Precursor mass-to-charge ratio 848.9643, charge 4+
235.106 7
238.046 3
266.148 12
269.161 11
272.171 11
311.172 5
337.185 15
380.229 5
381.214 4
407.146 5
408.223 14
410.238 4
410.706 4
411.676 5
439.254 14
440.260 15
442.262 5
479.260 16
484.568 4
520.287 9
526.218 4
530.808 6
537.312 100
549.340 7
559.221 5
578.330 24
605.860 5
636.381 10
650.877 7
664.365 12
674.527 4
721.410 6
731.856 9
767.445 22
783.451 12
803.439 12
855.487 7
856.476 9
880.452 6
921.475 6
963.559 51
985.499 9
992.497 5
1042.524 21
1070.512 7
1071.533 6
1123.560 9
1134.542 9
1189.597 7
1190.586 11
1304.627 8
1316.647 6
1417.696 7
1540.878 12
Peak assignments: y2 (272.17), y4 (440.26), y5 (537.31), y5^2 (269.16), y6 (636.38), y7 (783.45), y9 (985.50), y10 (1042.52), y11 (1189.60), y12 (1304.63), y13 (1417.70), b9 (767.45), b11 (963.56), b12^2 (530.81), b17^2 (721.41), b18 (1540.88), y5-17 (520.29), y8-18 (880.45), b5-17 (408.22), PPA internal (266.15), PAAA internal (311.17), PPAA internal (337.19), PAAGL internal (410.24), PLLD internal (439.25), PPAAAA internal (479.26), PGAPLL internal (549.34)
Interpretation: KPAAGLSAAPVPPAAAAVPGAPLLDFGSDFVPPAPR [0.90]
Calculated mass: 3391.8292 Da; Intensity explained: 67%; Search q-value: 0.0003; Organism: Canis lupus; Neutral mass: 3391.828 Da; Stretches of unproven order: K1-A9, P10-V11, P13-A17, P19-L23, S28-D29, P33-A34, P35-R36

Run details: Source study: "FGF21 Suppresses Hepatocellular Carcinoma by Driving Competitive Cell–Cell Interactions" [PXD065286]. The origin of the sample is Canis lupus familiaris. Recorded for this sample: strain: MDCK; material: cells; genotype: FLAG-tagged ASK1 stable expression with tetracycline-inducible Scrib shRNA; extract: biotin switch, anti-FLAG immunoprecipitation of ASK1, trypsin digest. The protease used was trypsin. The data come from Q Exactive.